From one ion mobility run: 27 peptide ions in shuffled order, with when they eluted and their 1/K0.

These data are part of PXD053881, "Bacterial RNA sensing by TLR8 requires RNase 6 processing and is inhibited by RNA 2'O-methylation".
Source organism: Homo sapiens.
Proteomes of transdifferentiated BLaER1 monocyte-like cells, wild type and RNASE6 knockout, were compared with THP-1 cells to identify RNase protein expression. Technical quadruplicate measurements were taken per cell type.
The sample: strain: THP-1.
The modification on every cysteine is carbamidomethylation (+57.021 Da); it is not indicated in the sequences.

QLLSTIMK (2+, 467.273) RT 47.1 min; 1/K0 = 0.821
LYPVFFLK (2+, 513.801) RT 79.5 min; 1/K0 = 0.857
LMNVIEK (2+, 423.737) RT 25.1 min; 1/K0 = 0.794
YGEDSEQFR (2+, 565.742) RT 15.9 min; 1/K0 = 0.869
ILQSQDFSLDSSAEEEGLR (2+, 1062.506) RT 65.6 min; 1/K0 = 1.184
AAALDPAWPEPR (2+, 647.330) RT 52.3 min; 1/K0 = 0.938
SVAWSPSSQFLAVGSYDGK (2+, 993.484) RT 75.4 min; 1/K0 = 1.145
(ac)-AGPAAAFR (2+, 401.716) RT 38.7 min; 1/K0 = 0.744
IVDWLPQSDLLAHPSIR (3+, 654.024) RT 77.3 min; 1/K0 = 0.896
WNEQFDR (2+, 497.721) RT 23.4 min; 1/K0 = 0.821
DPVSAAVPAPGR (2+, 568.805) RT 31.8 min; 1/K0 = 0.884
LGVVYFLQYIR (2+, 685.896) RT 88.3 min; 1/K0 = 0.977
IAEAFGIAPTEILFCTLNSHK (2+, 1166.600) RT 88.6 min; 1/K0 = 1.397
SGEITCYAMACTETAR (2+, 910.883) RT 44.7 min; 1/K0 = 1.095
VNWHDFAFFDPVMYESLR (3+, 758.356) RT 89.4 min; 1/K0 = 0.911
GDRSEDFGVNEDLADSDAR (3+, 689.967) RT 40.2 min; 1/K0 = 0.868
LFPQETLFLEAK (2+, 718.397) RT 76.6 min; 1/K0 = 1.028
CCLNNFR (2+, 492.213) RT 18.0 min; 1/K0 = 0.825
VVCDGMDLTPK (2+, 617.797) RT 35.2 min; 1/K0 = 0.914
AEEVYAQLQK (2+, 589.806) RT 25.5 min; 1/K0 = 0.914
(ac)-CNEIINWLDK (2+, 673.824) RT 83.8 min; 1/K0 = 0.980
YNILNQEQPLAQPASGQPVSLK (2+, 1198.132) RT 67.8 min; 1/K0 = 1.268
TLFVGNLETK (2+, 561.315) RT 49.7 min; 1/K0 = 0.903
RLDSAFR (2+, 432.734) RT 11.0 min; 1/K0 = 0.786
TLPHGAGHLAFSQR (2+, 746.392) RT 20.8 min; 1/K0 = 1.053
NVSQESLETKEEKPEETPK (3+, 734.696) RT 14.2 min; 1/K0 = 0.974
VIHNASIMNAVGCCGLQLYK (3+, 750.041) RT 66.6 min; 1/K0 = 0.915